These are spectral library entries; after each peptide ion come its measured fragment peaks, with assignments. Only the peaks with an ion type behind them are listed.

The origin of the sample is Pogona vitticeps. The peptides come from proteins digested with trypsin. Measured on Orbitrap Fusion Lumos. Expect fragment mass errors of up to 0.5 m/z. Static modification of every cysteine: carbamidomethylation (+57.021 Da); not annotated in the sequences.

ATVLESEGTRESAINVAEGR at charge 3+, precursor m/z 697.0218
601.6=9% [y11++]
645.5=17% [y6]
680.6=24% [y13++]
744.9=16% [y14++]
788.5=64% [y15++]
829.6=13% [b16++ or y8]
852.9=100% [y16++]
909.6=60% [y17++]
916.6=13% [y9]
959.0=30% [y18++]
1009.6=10% [y19++]
1045.6=10% [y10]
1331.7=9% [b13]
Conf.: high, 99%

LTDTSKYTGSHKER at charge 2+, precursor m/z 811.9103
175.1=8% [y1]
304.1=8% [y2]
432.2=9% [y3]
518.3=10% [b5]
597.0=17% [y10++]
647.5=49% [y11++]
656.4=13% [y5]
705.1=42% [y12++]
713.5=27% [y6]
755.4=39% [y13++]
791.5=14% [b7-H2O]
802.8=51% [prec-H2O++]
910.6=9% [b8]
977.5=100% [y8]
1088.6=8% [y9-NH3]
1105.6=37% [y9]
1173.7=9% [b11-H2O]
1192.8=33% [y10]
1408.8=23% [y12]
1448.9=8% [b13]
Conf.: high, 99%

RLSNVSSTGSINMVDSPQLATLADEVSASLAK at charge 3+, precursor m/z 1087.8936
576.4=15% [y6]
609.0=16% [b12++]
657.4=14% [b6]
674.4=49% [b13++]
724.1=13% [b14++]
744.3=16% [b7]
807.7=38% [y16++]
845.6=20% [b8]
919.6=48% [y9]
928.7=23% [b18-H2O++]
937.9=22% [b18++]
971.5=17% [b10-H2O]
990.5=83% [y10]
994.1=14% [b19++]
1102.6=62% [b11]
1186.6=15% [y12-H2O]
1204.7=93% [y12]
1216.6=37% [b12]
1257.6=13% [y13-H2O]
1275.7=77% [y13]
1347.7=39% [b13]
1388.8=38% [y14]
1446.8=58% [b14]
1561.8=73% [b15]
1613.9=54% [y16]
1630.9=23% [b16-H2O]
1648.8=100% [b16]
1701.0=16% [y17]
1816.0=33% [y18]
Conf.: high, 99%

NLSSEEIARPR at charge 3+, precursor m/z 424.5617
175.3=3% [y1]
200.2=17% [a2]
228.2=4% [b2]
272.3=3% [y2]
306.9=5% [y5++]
371.5=9% [y6++]
387.4=4% [b7++]
413.8=12% [b8-H2O++]
435.7=6% [y7++]
479.4=21% [y8++]
482.4=5% [y4-NH3]
499.4=3% [y4]
522.9=100% [y9++]
579.5=10% [y10++]
724.4=3% [y6-NH3]
Conf.: high, 99%